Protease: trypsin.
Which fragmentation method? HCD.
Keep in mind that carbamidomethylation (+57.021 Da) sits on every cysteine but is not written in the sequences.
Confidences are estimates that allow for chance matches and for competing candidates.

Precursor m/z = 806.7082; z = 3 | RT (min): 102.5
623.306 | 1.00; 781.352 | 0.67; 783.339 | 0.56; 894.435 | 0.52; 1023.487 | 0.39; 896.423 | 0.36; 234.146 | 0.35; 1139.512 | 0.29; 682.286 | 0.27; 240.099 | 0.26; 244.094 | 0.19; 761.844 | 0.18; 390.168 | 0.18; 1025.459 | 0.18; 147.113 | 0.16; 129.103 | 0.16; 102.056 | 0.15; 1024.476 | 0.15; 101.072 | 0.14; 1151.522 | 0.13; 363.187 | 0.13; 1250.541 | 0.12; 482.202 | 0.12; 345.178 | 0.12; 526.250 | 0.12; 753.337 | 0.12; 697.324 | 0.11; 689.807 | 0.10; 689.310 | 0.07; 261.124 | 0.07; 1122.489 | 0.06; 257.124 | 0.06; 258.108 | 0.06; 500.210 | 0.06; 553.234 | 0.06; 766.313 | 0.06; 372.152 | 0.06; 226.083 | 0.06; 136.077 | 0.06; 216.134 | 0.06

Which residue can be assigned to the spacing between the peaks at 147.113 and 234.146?
The gap comes to 87.033. The residue that fits is serine (S), residue mass 87.032.

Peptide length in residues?
Residues: 20.

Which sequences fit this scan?
NETHAEVLEQQNELCPYESK (prob. 0.99)

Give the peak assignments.
623.306  y5
781.352  b7
783.339  y6
894.435  b8
1023.487  b9
896.423  y7
234.146  y2
1139.512  y9
682.286  b6
240.099  internal EQ-H2O
244.094  b2
761.844  b13 2+
390.168  internal PYE
1025.459  y8
147.113  y1
129.103  y1-H2O
102.056  immonium E
101.072  immonium Q
363.187  y3
1250.541  y10-NH3
482.202  b4
345.178  y3-H2O
526.250  y4
753.337  b13-NH3 2+
697.324  b12 2+
689.807  y11-NH3 2+
689.310  y11-H2O 2+
261.124  internal PY
1122.489  y9-NH3
257.124  internal QQ
258.108  internal EQ
500.210  internal EQQN
553.234  b5
766.313  y6-NH3
372.152  internal QNE
226.083  b2-H2O
136.077  immonium Y
216.134  y2-H2O

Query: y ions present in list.
y1, y2, y3, y4, y5, y6, y7, y8 and y9.

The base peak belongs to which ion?
m/z 623.306 corresponds to y5, i.e. the last 5 residues (PYESK), charge 1+.